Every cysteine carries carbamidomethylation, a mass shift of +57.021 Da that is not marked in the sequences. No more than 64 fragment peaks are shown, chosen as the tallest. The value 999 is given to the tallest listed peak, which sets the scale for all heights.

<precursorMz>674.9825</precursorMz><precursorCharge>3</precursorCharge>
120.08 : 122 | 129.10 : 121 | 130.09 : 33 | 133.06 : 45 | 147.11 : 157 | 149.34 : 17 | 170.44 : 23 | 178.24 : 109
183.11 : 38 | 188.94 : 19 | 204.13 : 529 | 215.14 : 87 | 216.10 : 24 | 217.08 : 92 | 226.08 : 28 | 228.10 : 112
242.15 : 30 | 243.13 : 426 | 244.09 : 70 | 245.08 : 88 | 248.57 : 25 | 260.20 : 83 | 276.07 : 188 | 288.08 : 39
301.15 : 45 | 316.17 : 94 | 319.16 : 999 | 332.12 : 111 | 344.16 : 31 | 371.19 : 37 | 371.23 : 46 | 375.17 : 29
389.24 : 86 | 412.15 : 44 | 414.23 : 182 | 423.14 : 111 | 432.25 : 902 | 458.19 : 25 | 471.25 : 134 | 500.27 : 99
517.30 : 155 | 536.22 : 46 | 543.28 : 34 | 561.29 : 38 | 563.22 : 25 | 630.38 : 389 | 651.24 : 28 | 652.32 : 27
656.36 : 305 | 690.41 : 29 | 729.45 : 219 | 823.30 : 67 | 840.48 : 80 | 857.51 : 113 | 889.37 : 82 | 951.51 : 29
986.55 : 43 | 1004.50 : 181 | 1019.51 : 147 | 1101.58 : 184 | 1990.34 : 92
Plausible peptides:
1. DCFLDDGVDEQVLQELK [99%]
Chemical formula: C86H135N21O33S
Calculated monoisotopic mass: 2021.9252 Da
Mass error: +0.2 ppm
Backbone bonds with an ion: 14 of 16
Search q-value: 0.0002
Protein: Transcription initiation factor IIA subunit 1 (LOC113496639, A0A7E5VUA8)
Protein positions: 25-41
Species: Trichoplusia ni
Neutral mass: 2021.926 Da
Peak assignments: 630.38 -> y5; 729.45 -> y6; 276.07 -> b2; 1101.58 -> y9; 147.11 -> y1; 517.30 -> y4; 120.08 -> F immonium; 129.10 -> y1-H2O; 857.51 -> y7; 423.14 -> b3; 500.27 -> y4-NH3; 389.24 -> y3; 260.20 -> y2; 840.48 -> y7-NH3; 823.30 -> b7; 371.23 -> y3-H2O; 536.22 -> b4; 986.55 -> y8; 288.08 -> int(DDG); 130.09 -> y1-NH3; 651.24 -> b5

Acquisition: Species listed for the study: Spodoptera frugiperda and Trichoplusia ni. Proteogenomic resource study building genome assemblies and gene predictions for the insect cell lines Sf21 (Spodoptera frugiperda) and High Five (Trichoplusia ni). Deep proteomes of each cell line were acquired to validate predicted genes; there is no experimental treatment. Recorded for this sample: strain: High Five; material: cells; extract: tryptic peptides, high pH reversed-phase prefractionated; method: MaxQuant Andromeda peak list, HCD FTMS. Enzymatic digestion was performed using trypsin. Fragment peaks have been charge-reduced to 1+ wherever their charge could be determined.